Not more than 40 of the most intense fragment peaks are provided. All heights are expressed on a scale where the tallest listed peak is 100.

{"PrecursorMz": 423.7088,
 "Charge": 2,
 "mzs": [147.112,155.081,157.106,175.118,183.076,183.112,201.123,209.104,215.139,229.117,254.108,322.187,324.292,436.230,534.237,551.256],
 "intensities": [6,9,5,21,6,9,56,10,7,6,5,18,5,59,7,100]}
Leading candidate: [Gln->pyro-Glu]-QALDNFR
Est. probability: 0.99
Molecular formula: C37H55N11O12
Calculated mass: 845.4032 Da
Matched intensity: 84%
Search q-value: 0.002
Protein: RRM domain-containing protein (rnp-3, Q21323)
Taxon: Caenorhabditis elegans
Stretches of unproven order: Q1-A2
Marked peaks: 175.118 is y1+ +R, 322.187 is y2+ +F, 436.230 is y3+ +N, 551.256 is y4+ +D, 183.076 is b2+ +[Gln->pyro-Glu]-QA, 155.081 is a2+, 201.123 is internal LD-CO, 229.117 is internal LD

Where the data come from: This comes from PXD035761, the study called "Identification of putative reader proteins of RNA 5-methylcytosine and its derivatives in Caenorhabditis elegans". The sample was taken from Caenorhabditis elegans. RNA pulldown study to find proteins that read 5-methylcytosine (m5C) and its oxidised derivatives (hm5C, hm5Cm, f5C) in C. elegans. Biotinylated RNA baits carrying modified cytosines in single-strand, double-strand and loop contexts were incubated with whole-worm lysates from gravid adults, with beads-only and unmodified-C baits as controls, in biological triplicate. Sample conditions: material: whole worm lysate, RNA bait pulldown; time: gravid adult; medium: NGM plates with E. coli HB101. Proteins were subjected to digestion with trypsin. Note that the instrument was Q Exactive. Note that fragments of known charge are reported as if singly charged.